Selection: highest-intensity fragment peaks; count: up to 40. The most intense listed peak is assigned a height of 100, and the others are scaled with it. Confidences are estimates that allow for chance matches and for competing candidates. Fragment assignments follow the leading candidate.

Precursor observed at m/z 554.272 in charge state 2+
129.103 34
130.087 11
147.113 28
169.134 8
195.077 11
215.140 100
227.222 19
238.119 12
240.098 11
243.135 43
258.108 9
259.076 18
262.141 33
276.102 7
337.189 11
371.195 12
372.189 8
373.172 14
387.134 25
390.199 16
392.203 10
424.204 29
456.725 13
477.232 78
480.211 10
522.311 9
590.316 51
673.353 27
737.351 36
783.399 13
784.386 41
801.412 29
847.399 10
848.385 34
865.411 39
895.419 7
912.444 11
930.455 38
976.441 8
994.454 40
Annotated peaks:
- y1, 147.113
- y3, 390.199
- y4, 477.232
- y5, 590.316
- y6, 737.351
- y7, 865.411
- y8, 994.454
- b2, 243.135
- b3, 371.195
- y1-H2O, 129.103
- y1-NH3, 130.087
- y3-H2O, 372.189
- y3-NH3, 373.172
- y6-CH4SO, 673.353
- y7-CH4SO, 801.412
- y7-H2O, 847.399
- y7-NH3, 848.385
- y7-H2O^2, 424.204
- y8-CH4SO, 930.455
- y8-H2O, 976.441
- a2, 215.140
- internal EQ-H2O, 240.098
- internal EQ, 258.108
- internal QM[Oxidation], 276.102
Possible sequences:
1) IEQM[Oxidation]ISDQK, probability 70%
2) IEQM[Oxidation]ISQDK, probability 30%
These differ by one swap of neighbours.

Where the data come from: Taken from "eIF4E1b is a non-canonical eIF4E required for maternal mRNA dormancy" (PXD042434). Organism: Danio rerio. Protease for the digest: trypsin. The peptide ions were fragmented by HCD.